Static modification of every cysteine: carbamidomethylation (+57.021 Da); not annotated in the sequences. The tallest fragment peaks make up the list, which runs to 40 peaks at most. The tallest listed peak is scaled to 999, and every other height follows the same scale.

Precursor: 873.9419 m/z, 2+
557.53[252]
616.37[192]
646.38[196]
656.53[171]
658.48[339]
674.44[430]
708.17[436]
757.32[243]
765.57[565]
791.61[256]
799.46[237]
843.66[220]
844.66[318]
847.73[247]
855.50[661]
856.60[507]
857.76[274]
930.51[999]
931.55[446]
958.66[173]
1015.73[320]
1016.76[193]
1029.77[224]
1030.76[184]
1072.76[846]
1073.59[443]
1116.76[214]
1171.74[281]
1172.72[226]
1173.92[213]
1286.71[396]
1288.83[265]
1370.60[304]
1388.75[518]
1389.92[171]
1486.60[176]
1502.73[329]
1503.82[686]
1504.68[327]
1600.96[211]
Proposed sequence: LSQ(deam)VSDSVSGQTVVDPK (probable)
Theoretical neutral mass: 1745.8683 Da
Precursor mass error: +0.5 ppm
Matched intensity: 38%
Bond coverage: 10 of 16
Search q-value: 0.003
Observed mass: 1745.869 Da
Residues whose order the peaks leave open: L1-S5, G10-Q11
Interpreted peaks:
557.53[252] y5
616.37[192] y12^2
646.38[196] ?
656.53[171] ?
658.48[339] y6
674.44[430] ?
708.17[436] ?
757.32[243] ?
765.57[565] ?
791.61[256] ?
799.46[237] b8-18
843.66[220] y8
844.66[318] ?
847.73[247] ?
855.50[661] ?
856.60[507] ?
857.76[274] ?
930.51[999] y9
931.55[446] y9 isotope
958.66[173] ?
1015.73[320] ?
1016.76[193] ?
1029.77[224] y10
1030.76[184] y10 isotope
1072.76[846] ?
1073.59[443] ?
1116.76[214] y11
1171.74[281] ?
1172.72[226] ?
1173.92[213] ?
1286.71[396] ?
1288.83[265] ?
1370.60[304] ?
1388.75[518] b14
1389.92[171] b14 isotope
1486.60[176] ?
1502.73[329] ?
1503.82[686] b15
1504.68[327] b15 isotope
1600.96[211] b16

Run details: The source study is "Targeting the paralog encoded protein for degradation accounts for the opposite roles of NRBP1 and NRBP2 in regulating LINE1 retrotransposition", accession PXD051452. This sample is of Homo sapiens origin. Conditions of this sample: strain: MCF-7; material: cells; extract: immunoprecipitate, in-gel trypsin digest. The sample was digested using trypsin. Expect fragment mass errors of up to 0.5 m/z.